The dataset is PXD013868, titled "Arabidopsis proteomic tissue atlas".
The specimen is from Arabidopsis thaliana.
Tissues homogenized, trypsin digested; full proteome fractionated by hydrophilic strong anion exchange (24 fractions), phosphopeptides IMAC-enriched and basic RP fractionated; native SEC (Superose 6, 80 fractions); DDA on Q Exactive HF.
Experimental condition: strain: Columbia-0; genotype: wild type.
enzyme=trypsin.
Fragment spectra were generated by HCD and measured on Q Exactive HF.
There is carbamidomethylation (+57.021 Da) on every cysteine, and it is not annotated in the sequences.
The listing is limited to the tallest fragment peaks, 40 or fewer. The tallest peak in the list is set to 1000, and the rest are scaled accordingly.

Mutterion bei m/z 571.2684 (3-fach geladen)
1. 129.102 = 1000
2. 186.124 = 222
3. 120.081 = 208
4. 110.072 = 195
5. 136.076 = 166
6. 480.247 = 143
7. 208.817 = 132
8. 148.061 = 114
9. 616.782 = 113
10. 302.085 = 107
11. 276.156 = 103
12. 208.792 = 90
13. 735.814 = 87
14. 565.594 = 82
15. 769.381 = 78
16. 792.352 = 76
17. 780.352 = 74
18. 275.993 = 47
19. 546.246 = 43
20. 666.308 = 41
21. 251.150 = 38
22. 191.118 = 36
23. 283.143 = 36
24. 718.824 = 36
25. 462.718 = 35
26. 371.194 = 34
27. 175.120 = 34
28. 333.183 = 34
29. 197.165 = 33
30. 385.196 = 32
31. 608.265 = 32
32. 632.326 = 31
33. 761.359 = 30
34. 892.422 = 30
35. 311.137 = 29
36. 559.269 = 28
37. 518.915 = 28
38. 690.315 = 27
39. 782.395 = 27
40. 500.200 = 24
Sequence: KLESSSHYNADFGKE [very high, 99%]
Mods: none
Molecular formula: C74H110N20O27
Calculated monoisotopic mass: 1710.7849 Da
Neutral mass: 1710.783 Da
Residues whose order the peaks leave open: E3-S6
Peak identities: 186.124 is internal-GK, 120.081 is immonium F, 110.072 is immonium H, 136.076 is immonium Y, 480.247 is y4, 148.061 is y1, 616.782 is b11++, 276.156 is y2, 735.814 is y13++, 565.594 is precursor-NH3+++, 769.381 is b7, 792.352 is y14++, 780.352 is y7, 666.308 is y6, 718.824 is b13++, 333.183 is y3, 385.196 is b7++, 608.265 is b11-NH3++, 632.326 is b6, 559.269 is b10++, 690.315 is b12++